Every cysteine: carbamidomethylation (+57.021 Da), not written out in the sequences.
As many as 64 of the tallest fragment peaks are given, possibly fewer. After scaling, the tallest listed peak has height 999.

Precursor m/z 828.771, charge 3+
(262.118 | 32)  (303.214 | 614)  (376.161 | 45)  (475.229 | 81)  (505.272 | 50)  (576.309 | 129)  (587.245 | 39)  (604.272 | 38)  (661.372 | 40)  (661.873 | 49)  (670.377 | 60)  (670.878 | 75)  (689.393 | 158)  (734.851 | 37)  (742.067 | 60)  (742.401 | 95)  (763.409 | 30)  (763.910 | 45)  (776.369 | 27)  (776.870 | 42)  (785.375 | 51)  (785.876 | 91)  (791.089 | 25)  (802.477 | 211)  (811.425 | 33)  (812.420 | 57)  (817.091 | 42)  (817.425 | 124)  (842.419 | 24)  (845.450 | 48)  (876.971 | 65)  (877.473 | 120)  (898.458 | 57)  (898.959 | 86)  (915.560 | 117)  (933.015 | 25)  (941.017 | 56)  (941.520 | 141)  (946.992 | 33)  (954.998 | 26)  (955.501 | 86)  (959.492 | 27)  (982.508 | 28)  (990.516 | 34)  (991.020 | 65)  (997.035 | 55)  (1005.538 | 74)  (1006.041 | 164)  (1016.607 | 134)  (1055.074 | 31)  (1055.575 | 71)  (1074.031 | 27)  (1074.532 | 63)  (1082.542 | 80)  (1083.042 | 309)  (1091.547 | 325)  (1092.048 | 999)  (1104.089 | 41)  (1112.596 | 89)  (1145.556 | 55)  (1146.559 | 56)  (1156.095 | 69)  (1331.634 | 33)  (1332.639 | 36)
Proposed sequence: NFNVEKINGEWHTIILASDKR
Confidence: 99%
Formula: C111H174N32O33
Theoretical neutral mass: 2483.2921 Da
Intensity explained: 67%
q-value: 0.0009
Stretches of unproven order: N1-F2, G9-E10, S18-D19, K20-R21
Fragment assignments:
b_2	262.118
y_2	303.214
b_3	376.161
b_4	475.229
y_4	505.272
y_5	576.309
b_5-NH3	587.245
b_5	604.272
y_11-H2O++	661.372
y_11-H2O++ isotope	661.873
y_11++	670.377
y_11++ isotope	670.878
y_6	689.393
b_12++	734.851
y_13++	763.409
y_13++ isotope	763.910
b_13-H2O++	776.369
b_13-H2O++ isotope	776.870
b_13++	785.375
b_13++ isotope	785.876
y_7	802.477
y_14-H2O++	811.425
b_7	845.450
y_15++	876.971
y_15++ isotope	877.473
b_15++	898.458
b_15++ isotope	898.959
y_8	915.560
y_16++	941.017
b_16++	954.998
b_8	959.492
b_17++	990.516
b_17++ isotope	991.020
y_17-NH3++	997.035
y_17++	1005.538
y_17++ isotope	1006.041
y_9	1016.607
y_18++	1055.074
y_18++ isotope	1055.575
b_19-H2O++	1082.542
b_19-NH3++	1083.042
b_19++	1091.547
b_10	1145.556
b_10 isotope	1146.559
b_11	1331.634
b_11 isotope	1332.639

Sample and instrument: The sample comes from Mus musculus. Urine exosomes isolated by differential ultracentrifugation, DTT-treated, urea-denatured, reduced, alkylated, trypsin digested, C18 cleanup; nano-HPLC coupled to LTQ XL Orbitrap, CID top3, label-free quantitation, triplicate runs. Experimental condition: genotype: humanized sickle cell disease (Townes); material: urinary exosomes. Proteins were subjected to digestion with trypsin. These are CID spectra.